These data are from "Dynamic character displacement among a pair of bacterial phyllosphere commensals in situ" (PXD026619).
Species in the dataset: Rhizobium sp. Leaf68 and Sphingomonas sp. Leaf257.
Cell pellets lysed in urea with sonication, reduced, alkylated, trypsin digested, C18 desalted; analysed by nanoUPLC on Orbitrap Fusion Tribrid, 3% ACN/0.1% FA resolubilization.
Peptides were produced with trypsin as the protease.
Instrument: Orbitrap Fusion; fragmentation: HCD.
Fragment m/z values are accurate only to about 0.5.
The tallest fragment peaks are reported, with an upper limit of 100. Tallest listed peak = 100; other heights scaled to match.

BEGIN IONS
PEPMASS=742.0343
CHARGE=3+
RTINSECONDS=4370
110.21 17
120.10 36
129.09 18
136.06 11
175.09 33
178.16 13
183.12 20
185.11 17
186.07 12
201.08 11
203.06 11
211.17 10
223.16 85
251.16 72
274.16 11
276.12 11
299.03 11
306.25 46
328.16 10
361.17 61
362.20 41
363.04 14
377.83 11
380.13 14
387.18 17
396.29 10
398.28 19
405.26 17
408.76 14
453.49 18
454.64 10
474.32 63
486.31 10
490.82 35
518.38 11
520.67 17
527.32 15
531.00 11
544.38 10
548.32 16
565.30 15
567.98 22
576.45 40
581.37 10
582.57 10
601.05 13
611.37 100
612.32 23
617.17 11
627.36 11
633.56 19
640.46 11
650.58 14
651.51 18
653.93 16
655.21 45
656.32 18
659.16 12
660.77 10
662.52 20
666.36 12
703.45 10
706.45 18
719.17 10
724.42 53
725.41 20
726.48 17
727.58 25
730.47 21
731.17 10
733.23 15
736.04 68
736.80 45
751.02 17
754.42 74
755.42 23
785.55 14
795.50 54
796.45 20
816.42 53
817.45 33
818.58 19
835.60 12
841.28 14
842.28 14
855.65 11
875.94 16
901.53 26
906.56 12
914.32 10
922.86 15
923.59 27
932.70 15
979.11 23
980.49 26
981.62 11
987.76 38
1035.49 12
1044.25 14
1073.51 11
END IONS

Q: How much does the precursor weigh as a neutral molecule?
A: Computed: 2223.081 Da. Method: (m/z − 1.00728) × 3.

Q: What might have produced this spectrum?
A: HIEFQVFGDGNGQAIHLGER
Confidence in the match: very high

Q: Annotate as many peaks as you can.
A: y1 (175.09), y3 (361.17), y4 (474.32), y5 (611.37), y5++ (306.25), y6 (724.42), y7 (795.50), y9 (980.49), y11++ (576.45), y13++ (662.52), y15++ (785.55), y18++ (987.76), y19++ (1044.25), b2 (251.16), b3 (380.13), b4 (527.32), b5 (655.21), b5++ (328.16), b6 (754.42), b6++ (377.83), b7 (901.53), b9 (1073.51), b12++ (651.51), b14++ (751.02), b16++ (875.94), b17++ (932.70), a2 (223.16), a5 (627.36), y6-H2O or b13-H2O++ (706.45), y8 or b17-H2O++ (923.59), immonium F (120.10), y5 13C (612.32), b5 13C (656.32), y6 13C (725.41), b6 13C (755.42), y7 13C (796.45), y9 13C (981.62)

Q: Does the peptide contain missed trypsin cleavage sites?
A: The peptide contains none.

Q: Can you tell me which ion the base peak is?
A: mz=611.37; ion=y5; description=the last 5 residues (HLGER), charge 1+